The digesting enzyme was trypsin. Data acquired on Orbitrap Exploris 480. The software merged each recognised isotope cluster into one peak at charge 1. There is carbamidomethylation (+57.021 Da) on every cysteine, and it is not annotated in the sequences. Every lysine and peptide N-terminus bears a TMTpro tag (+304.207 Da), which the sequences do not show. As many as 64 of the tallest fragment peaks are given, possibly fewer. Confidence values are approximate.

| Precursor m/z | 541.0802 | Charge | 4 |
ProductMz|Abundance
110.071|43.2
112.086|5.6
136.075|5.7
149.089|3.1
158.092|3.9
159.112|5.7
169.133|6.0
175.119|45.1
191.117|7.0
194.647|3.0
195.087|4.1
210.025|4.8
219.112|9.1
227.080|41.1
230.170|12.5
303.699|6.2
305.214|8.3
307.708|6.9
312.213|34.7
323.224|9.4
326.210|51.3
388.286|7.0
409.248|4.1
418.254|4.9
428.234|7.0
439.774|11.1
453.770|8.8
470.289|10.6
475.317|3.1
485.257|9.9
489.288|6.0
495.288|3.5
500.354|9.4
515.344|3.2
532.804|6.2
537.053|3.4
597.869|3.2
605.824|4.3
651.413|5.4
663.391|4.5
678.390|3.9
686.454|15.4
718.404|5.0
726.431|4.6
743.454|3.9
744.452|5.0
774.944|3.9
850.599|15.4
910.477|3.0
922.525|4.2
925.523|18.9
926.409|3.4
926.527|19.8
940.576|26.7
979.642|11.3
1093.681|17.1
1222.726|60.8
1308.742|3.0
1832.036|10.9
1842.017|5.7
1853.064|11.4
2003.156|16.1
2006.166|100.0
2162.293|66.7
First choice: LKENEPVEVALRR
How sure: confident
Modified residues: only the fixed ones
Precursor mass error: +1.9 ppm
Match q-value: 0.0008
Peak annotations: imm(R-17) (112.086), y1-17 (158.092), y1 (175.119), whole tag (305.214), y5^2+ (307.708), y8^2+ (470.289), y4 (515.344), y6-17 (726.431), y6 (743.454), b2 (850.599), b3 (979.642), b4 (1093.681), b5 (1222.726)